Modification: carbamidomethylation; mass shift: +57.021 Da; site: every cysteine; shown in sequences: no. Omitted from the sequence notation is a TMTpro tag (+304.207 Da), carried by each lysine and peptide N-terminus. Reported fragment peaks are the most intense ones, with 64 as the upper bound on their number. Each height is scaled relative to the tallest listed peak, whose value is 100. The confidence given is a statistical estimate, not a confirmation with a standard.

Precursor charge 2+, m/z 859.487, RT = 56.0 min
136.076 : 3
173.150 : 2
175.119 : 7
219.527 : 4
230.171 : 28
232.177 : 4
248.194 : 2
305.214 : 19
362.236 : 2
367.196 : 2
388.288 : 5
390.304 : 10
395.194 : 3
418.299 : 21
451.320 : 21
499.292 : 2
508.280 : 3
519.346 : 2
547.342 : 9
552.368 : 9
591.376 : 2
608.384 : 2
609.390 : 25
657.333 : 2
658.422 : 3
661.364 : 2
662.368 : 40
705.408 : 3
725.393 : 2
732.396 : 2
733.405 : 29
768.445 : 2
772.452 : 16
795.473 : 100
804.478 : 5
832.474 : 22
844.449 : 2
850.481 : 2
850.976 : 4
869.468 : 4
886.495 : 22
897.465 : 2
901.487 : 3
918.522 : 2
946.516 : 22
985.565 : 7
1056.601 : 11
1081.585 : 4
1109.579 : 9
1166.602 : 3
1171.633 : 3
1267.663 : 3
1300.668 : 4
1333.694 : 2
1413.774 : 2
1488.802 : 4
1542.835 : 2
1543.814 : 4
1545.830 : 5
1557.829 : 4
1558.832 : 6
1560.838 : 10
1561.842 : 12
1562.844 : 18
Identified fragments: b3+ at 662.368, b4+ at 733.405, y3+ at 609.390, b5+ at 832.474, y5+ at 886.495, b6+ at 946.516, y1+ at 451.320, b1+ at 418.299, intact tag at 305.214, y4+ at 772.452, y7+ at 1056.601, a1+ at 390.304, b2+ at 547.342, y2+ at 552.368, b7+ at 1109.579, y6+ at 985.565, a5+ at 804.478, a7+ at 1081.585, y5-NH3+ at 869.468, y9+ at 1300.668, precursor-NH3++ at 850.976, a4+ at 705.408, b8+ at 1166.602, imm Y at 136.076, y8+ at 1171.633, precursor-H2O++ at 850.481, a6+ at 918.522, y3-H2O+ at 591.376, a2+ at 519.346
Peptide matches:
1. LEDAVNYGTK, probability 99%
Modifications: only the fixed ones
Monoisotopic mass: 1716.9543 Da
Intensity explained: 56%
Bond coverage: 9 of 9
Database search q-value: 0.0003

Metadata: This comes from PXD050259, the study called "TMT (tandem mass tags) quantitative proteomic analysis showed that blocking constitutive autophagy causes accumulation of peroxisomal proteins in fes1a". The sample was prepared from Arabidopsis thaliana. Sample conditions: material: seedlings; medium: MS solid medium. Proteolysis: trypsin. The peptide ions were fragmented by HCD; the mass spectrometer was Q Exactive HF.